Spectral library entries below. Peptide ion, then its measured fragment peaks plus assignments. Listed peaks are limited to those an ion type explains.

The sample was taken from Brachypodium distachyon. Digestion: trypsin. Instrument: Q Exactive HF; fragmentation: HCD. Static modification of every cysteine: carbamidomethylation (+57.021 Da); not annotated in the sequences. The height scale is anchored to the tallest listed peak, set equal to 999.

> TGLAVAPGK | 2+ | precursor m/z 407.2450
129.102 999 y(1)-H2O
130.087 175 y(1)-NH3
131.082 91 a(2)
147.113 294 y(1)
159.077 209 b(2)
186.124 91 y(2)-H2O
187.108 117 y(2)-NH3
204.134 256 y(2)
244.167 66 a(3)
254.152 58 b(3)-H2O
272.161 101 b(3)
301.187 741 y(3)
343.196 42 b(4)
372.224 207 y(4)
471.295 116 y(5)
542.328 211 y(6)
Confidence in the match: 99%

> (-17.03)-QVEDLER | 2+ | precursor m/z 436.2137
112.087 58 Imm-R-NH3
158.093 72 y(1)-NH3
175.119 819 y(1)
183.113 999 a(2)
211.108 213 b(2)
287.138 60 y(2)-NH3
304.162 466 y(2)
340.154 84 b(3)
417.248 279 y(3)
532.276 429 y(4)
643.307 180 y(5)-H2O
661.314 188 y(5)
Confidence in the match: 99%

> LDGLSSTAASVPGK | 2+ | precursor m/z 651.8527
129.102 94 y(1)-H2O
130.086 33 y(1)-NH3
143.118 85 GL-CO internal
147.113 89 y(1)
155.082 17 PG internal
171.113 29 GL internal
173.093 23 TA internal
186.123 33 y(2)-H2O
201.124 167 a(2)
204.134 116 y(2)
229.118 205 b(2)
258.144 64 a(3)
268.129 20 b(3)-H2O
283.176 35 y(3)-H2O
286.140 483 b(3)
301.187 999 y(3)
371.230 154 a(4)
373.171 37 DGLS internal
399.222 39 b(4)
400.255 89 y(4)
468.240 27 b(5)-H2O
486.255 21 b(5)
487.285 51 y(5)
558.326 70 y(6)
629.359 53 y(7)
730.409 57 y(8)
817.444 79 y(9)
904.476 210 y(10)
1189.601 24 y(13)
Confidence in the match: 99%

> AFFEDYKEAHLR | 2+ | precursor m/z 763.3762
110.071 70 Imm-H
120.081 999 Imm-F
136.075 110 Imm-Y
158.092 19 y(1)-NH3
175.119 300 y(1)
191.118 600 a(2)
219.113 550 b(2)
249.123 101 FE-CO internal
251.149 18 HL internal
267.149 73 FF-CO internal
277.118 189 FE internal
288.202 106 y(2)
292.165 30 YK internal
295.144 52 FF internal
366.181 164 b(3)
392.146 279 FED internal
424.188 35 FFE internal
425.262 164 y(3)
458.752 74 y(7)²⁺
495.223 34 b(4)
496.299 299 y(4)
516.267 69 y(8)²⁺
539.210 23 FFED internal
571.779 64 y(9)-H2O²⁺
580.786 95 y(9)²⁺
592.242 29 b(5)-H2O
607.324 22 y(5)-H2O
610.248 40 b(5)
625.343 398 y(5)
645.320 23 y(10)-H2O²⁺
654.321 272 y(10)²⁺
727.855 69 y(11)²⁺
753.436 343 y(6)
754.867 57 p-NH3²⁺
773.313 29 b(6)
916.500 335 y(7)
1014.497 38 y(8)-NH3
1030.445 34 b(8)
1031.527 362 y(8)
1142.559 37 y(9)-H2O
1143.547 38 y(9)-NH3
1160.571 298 y(9)
1290.608 30 y(10)-NH3
1307.643 237 y(10)
Confidence in the match: 99%

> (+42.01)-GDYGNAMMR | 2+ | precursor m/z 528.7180
112.087 23 Imm-R-NH3
136.076 999 Imm-Y
158.093 38 y(1)-NH3
175.119 221 y(1)
215.066 66 b(2)
243.108 34 GNA internal
289.134 39 y(2)-NH3
306.160 72 y(2)
350.136 52 a(3)
378.128 48 b(3)
437.199 95 y(3)
508.238 94 y(4)
620.232 30 b(6)
622.283 106 y(5)
662.273 69 y(6)-NH3
679.301 412 y(6)
842.362 40 y(7)
Confidence in the match: 99%